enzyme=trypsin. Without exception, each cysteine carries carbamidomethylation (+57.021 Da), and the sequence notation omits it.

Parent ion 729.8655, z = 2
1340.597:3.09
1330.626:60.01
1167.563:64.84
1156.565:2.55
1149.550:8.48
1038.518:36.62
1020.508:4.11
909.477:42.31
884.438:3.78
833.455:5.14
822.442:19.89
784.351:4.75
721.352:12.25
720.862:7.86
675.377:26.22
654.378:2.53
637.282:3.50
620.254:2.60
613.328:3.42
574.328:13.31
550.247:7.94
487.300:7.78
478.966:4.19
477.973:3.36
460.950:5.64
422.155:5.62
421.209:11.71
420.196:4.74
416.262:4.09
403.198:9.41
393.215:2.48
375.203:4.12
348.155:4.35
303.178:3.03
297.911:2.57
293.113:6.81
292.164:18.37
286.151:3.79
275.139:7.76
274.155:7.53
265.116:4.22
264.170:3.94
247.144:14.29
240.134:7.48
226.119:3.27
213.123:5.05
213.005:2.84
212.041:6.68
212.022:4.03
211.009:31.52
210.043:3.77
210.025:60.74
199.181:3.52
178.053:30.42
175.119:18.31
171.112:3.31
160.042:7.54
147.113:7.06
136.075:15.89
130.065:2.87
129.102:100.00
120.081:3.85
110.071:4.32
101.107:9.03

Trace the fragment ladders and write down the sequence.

The precursor at m/z 729.8655, charge 2+, has a neutral mass of 1457.716 Da.

y series, read from the C-terminus, starting from water plus a proton (19.018):
y1 175.119: +156.101 = R
y2 303.178: +128.059 = Q
y3 416.262: +113.084 = L/I
y4 487.300: +71.038 = A
y5 574.328: +87.028 = S
y6 675.377: +101.049 = T
y7 822.442: +147.065 = F
y8 909.477: +87.035 = S
y9 1038.518: +129.041 = E
y10 1167.563: +129.045 = E
y11 1330.626: +163.063 = Y
Remaining mass between the last y ion and MH+: 128.10 = K

b series, read from the N-terminus, beginning at a proton (1.007):
b2 292.164: +291.157 = a mass that would fit K + Y
b3 421.209: +129.045 = E
b4 550.247: +129.038 = E
b5 637.282: +87.035 = S
b6 784.351: +147.069 = F
b? 1156.565: +372.214 = a stretch of undetermined residues
Between the last b ion and the whole peptide (MH+ - H2O): 284.15 = a mass that would fit Q + R

The matching peptide is KYEESFTSALQR; 1457.715 Da is its calculated mass. Telling L from I takes more than these masses.

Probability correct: 99%
Explained peaks: 101.107 is a_1, 120.081 is Imm-F, 136.075 is Imm-Y, 175.119 is y_1, 264.170 is a_2, 265.116 is int(YE-28), 274.155 is b_2-18, 275.139 is b_2-17, 286.151 is y_2-17, 292.164 is b_2, 293.113 is int(YE), 303.178 is y_2, 393.215 is a_3, 403.198 is b_3-18, 416.262 is y_3, 421.209 is b_3, 422.155 is int(YEE), 487.300 is y_4, 550.247 is b_4, 574.328 is y_5, 620.254 is b_5-17, 637.282 is b_5, 675.377 is y_6, 720.862 is precursor-18^2+, 721.352 is precursor-17^2+, 784.351 is b_6, 822.442 is y_7, 909.477 is y_8, 1020.508 is y_9-18, 1038.518 is y_9, 1149.550 is y_10-18, 1156.565 is b_10, 1167.563 is y_10, 1330.626 is y_11